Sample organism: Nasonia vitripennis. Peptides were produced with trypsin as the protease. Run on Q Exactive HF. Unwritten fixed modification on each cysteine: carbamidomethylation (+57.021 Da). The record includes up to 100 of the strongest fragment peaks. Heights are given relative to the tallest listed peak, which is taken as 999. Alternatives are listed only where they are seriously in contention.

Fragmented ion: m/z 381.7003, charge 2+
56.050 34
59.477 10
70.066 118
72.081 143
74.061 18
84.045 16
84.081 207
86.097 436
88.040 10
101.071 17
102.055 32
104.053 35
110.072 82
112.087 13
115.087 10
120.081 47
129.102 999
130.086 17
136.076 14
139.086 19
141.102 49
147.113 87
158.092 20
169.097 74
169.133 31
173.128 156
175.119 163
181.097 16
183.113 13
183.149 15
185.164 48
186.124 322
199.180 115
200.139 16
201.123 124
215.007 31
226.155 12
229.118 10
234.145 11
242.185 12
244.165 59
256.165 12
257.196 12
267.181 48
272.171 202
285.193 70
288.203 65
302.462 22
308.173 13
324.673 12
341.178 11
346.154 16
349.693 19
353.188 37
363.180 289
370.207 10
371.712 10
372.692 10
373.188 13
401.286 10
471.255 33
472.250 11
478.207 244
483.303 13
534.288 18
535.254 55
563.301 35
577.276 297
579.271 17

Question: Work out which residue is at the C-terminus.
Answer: Arginine, i.e. R.

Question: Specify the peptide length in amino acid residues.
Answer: 7 residues.

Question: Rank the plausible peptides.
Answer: GKVDGMR
Reliability: confident, 98%

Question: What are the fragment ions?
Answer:
175.119	y1
363.180	y3
478.207	y4
577.276	y5
353.188	y6^2
186.124	b2
285.193	b3
158.092	y1-NH3
346.154	y3-NH3
169.097	b2-NH3
267.181	b3-H2O
257.196	a3
372.692	prec-H2O^2
373.188	prec-NH3^2
72.081	imm(V)
84.081	imm(K-NH3)
88.040	imm(D)
104.053	imm(M)
112.087	imm(R-NH3)

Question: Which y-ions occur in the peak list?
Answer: y1, y3, y4, y5 and y6.